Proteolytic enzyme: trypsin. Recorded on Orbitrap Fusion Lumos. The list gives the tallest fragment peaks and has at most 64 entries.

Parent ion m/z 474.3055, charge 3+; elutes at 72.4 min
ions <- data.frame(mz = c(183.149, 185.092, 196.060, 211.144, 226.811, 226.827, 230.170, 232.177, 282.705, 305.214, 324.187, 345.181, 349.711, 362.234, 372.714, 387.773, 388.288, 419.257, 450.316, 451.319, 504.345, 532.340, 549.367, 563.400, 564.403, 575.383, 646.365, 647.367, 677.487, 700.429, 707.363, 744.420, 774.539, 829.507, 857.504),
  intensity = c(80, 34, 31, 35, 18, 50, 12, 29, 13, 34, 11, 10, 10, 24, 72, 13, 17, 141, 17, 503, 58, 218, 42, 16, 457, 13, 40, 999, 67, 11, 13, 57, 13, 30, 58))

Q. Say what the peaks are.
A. 451.32 -> y1; 564.40 -> y2; 282.71 -> y2++; 677.49 -> y3; 774.54 -> y4; 387.77 -> y4++; 362.23 -> b1; 419.26 -> b2; 532.34 -> b3; 647.37 -> b4; 744.42 -> b5; 857.50 -> b6; 504.35 -> a3; 829.51 -> a6; 183.15 -> int(PL-CO); 211.14 -> int(PL); 305.21 -> intact tag

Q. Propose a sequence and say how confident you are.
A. (+304.21)-GGLDPLLK(+304.21)
Match probability: 0.99

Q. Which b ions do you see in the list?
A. b1, b2, b3, b4, b5 and b6.

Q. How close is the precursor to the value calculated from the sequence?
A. Calc. m/z 474.3055, error 0.0 ppm.

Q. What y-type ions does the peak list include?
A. y1, y2, y3 and y4.